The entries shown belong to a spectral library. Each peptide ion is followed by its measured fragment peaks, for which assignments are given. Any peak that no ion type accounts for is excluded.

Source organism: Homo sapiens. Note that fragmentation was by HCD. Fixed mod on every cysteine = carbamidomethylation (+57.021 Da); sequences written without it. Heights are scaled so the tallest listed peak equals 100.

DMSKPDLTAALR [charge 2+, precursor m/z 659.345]
BEGIN PEAKS
104.053  2% [immonium M]
175.119  11% [y1]
198.124  9% [internal SK-H2O]
213.087  2% [internal PD]
216.134  41% [internal SK]
219.079  12% [a2]
247.074  11% [b2]
288.203  2% [y2]
334.105  4% [b3]
428.747  4% [y8++]
430.276  2% [y4]
492.796  5% [y9++]
531.323  3% [y5]
536.313  3% [y10++]
601.832  3% [y11++]
644.407  14% [y6]
650.341  3% [prec-H2O++]
650.834  3% [prec-NH3++]
759.436  5% [y7]
839.464  2% [y8-NH3]
856.487  100% [y8]
984.585  3% [y9]
1071.618  6% [y10]
END PEAKS
Confidence in the match: almost certain

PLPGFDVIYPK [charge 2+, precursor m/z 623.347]
BEGIN PEAKS
120.081  38% [immonium F]
129.102  27% [y1-H2O]
136.075  21% [immonium Y]
147.113  18% [y1]
155.081  18% [internal PG]
183.149  100% [a2]
187.107  6% [internal DV-CO]
211.144  25% [b2]
215.102  9% [internal DV]
226.154  10% [y2-H2O]
244.165  44% [y2]
302.150  7% [internal PGF]
407.227  14% [y3]
417.176  28% [internal PGFD]
516.243  20% [internal PGFDV]
518.279  28% [y9++]
619.379  7% [y5]
629.327  16% [internal PGFDVI]
734.405  9% [y6]
938.494  16% [y8]
1035.544  24% [y9]
END PEAKS
Confidence in the match: almost certain